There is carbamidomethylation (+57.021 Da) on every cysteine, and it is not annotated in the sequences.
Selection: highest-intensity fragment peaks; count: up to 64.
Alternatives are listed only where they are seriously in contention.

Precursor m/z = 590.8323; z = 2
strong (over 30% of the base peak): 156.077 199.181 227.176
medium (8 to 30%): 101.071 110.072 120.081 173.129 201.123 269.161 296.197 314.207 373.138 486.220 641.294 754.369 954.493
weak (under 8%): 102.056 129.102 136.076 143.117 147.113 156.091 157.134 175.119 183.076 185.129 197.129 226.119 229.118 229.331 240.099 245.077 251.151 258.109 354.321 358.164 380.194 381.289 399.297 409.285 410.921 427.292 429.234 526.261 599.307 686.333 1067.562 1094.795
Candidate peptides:
* ILSLIDEQLH | fair, 70%
* ILSLLDEQLH | speculative, 30%
I/L variants: identical fragment masses.
Measured neutral mass: 1179.650 Da
Peaks accounted for for the first candidate: 156.077 is y1; 269.161 is y2; 526.261 is y4; 641.294 is y5; 754.369 is y6; 954.493 is y8; 227.176 is b2; 314.207 is b3; 427.292 is b4; 251.151 is y2-H2O; 380.194 is y3-NH3; 296.197 is b3-H2O; 409.285 is b4-H2O; 199.181 is a2; 399.297 is a4; 173.129 is internal-LS-CO; 201.123 is internal-LS; 229.118 is internal-ID; 240.099 is internal-EQ-H2O; 245.077 is internal-DE; 258.109 is internal-EQ; 358.164 is internal-IDE; 373.138 is internal-DEQ; 429.234 is internal-SLID; 486.220 is internal-IDEQ; 101.071 is Imm-Q; 102.056 is Imm-E; 110.072 is Imm-H

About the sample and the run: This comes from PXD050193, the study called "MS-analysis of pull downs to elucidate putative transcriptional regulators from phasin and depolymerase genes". The sample was obtained from Cupriavidus necator H16. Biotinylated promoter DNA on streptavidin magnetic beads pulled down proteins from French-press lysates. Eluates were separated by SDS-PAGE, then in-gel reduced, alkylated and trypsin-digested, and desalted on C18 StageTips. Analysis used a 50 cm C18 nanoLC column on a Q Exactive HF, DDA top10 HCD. Recorded for this sample: strain: Re2058/pCB113 (derived from H16); material: promoter pull-down eluate from crude protein extract; medium: mineral salts medium with canola oil and urea; treatment: promoter DNA pull-down. Proteins were proteolysed with trypsin. Data were collected on Q Exactive HF. The peak lists were processed by MaxQuant, which moves fragments of known charge to their 1+ m/z.